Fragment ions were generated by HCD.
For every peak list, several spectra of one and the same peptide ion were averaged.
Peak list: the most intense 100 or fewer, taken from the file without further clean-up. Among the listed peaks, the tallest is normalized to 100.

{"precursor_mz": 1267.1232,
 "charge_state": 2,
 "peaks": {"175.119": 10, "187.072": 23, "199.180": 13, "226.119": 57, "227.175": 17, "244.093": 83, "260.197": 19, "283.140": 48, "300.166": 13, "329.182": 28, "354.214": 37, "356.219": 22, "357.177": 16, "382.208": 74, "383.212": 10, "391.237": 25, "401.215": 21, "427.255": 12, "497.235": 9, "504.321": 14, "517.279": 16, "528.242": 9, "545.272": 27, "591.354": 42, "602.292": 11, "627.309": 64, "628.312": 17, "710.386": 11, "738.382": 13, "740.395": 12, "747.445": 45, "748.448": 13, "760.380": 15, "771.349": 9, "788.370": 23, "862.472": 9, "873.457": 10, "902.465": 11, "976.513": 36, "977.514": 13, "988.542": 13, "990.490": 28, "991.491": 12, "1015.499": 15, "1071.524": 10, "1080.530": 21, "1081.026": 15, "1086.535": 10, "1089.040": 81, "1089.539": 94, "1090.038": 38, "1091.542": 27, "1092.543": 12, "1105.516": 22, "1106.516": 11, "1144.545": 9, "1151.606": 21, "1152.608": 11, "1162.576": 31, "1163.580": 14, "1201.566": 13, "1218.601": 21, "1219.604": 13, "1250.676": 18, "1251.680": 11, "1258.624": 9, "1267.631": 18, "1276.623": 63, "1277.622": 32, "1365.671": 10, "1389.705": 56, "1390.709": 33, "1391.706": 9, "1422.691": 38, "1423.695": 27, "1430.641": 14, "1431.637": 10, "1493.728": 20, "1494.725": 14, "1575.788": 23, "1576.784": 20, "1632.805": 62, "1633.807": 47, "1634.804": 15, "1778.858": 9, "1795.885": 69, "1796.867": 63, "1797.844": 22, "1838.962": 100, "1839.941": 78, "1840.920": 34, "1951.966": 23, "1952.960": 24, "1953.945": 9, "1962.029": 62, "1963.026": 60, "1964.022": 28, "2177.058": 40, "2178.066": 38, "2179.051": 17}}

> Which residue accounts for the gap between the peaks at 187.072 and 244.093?
The gap is 57.021, which matches glycine (G), residue mass 57.021.

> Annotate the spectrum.
260.20  y(2)+ +IK
391.24  y(3)+ +M
504.32  y(4)+ +L
591.35  y(5)+ +S
747.45  y(7)+ +GV
862.47  y(8)+ +D
976.51  y(9)+ +N
1091.54  y(10)+ +D
1162.58  y(11)+ +A
1276.62  y(12)+ +N
1389.71  y(13)+ +L
1575.79  y(14)+ +W
1632.81  y(15)+ +G
1795.89  y(16)+ +Y
1951.97  y(18)+ +GV
2177.06  y(20)+ +PQ
1089.04  y(20)++
187.07  b(2)+ +DA
244.09  b(3)+ +G
357.18  b(4)+ +I
738.38  b(8)+
1144.55  b(11)+ +YGW
1778.86  y(16)-NH3+
1080.53  y(20)-NH3++
329.18  a(4)+
710.39  a(8)+
226.12  int. PQ
283.14  int. PQG
300.17  int. WL
382.21  int. PQGV
545.27  int. PQGVY
602.29  int. PQGVYG
383.21  int. PQGV iso1
748.45  y(7)+ iso1
977.51  y(9)+ iso1
1081.03  y(20)-NH3++ iso1
1089.54  y(20)++ iso1
1090.04  y(20)++ iso2
1092.54  y(10)+ iso1
1163.58  y(11)+ iso1
1277.62  y(12)+ iso1
1390.71  y(13)+ iso1
1391.71  y(13)+ iso2
1576.78  y(14)+ iso1
1633.81  y(15)+ iso1
1634.80  y(15)+ iso2
1796.87  y(16)+ iso1
1797.84  y(16)+ iso2
1952.96  y(18)+ iso1
1953.95  y(18)+ iso2
2178.07  y(20)+ iso1
2179.05  y(20)+ iso2

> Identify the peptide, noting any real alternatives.
DAGIPQGVYGWLNADNDGVSLMIK
Conf.: high, 99%

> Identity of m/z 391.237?
m/z 391.237 is y(3)+: the last 3 residues (MIK), charge 1+.